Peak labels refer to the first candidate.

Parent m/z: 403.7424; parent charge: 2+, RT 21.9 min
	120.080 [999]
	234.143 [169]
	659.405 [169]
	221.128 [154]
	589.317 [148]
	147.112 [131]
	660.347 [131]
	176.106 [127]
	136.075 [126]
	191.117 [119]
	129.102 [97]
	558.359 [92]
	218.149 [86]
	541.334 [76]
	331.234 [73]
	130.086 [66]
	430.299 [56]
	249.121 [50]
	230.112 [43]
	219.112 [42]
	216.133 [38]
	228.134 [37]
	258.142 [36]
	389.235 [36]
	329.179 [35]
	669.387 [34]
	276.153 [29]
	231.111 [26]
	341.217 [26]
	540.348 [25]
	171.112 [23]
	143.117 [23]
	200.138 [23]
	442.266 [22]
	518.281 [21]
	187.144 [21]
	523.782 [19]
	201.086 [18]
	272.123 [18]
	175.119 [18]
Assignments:
120.080  imm F
659.405  y6
221.128  a2
147.112  y1
129.102  y1-H2O
558.359  y5
218.149  y2
541.334  y5-NH3
331.234  y3
130.086  y1-NH3
430.299  y4
249.121  b2
230.112  int(TQ)
228.134  int(QV)
329.179  int(TQV)
231.111  b2-H2O
341.217  int(QVL)
200.138  y2-H2O
442.266  int(TQVL)
Best match: FTQVLAK (near certain)
Mods: none; Molecular formula: C38H63N9O10; Theoretical neutral mass: 805.4698 Da; Share of listed intensity explained: 65%; Backbone bonds with an ion: 6 of 6; Order not shown by the fragments: none

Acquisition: The sample comes from Caenorhabditis elegans. Enzyme: trypsin. Acquired on Orbitrap Exploris 480 with HCD.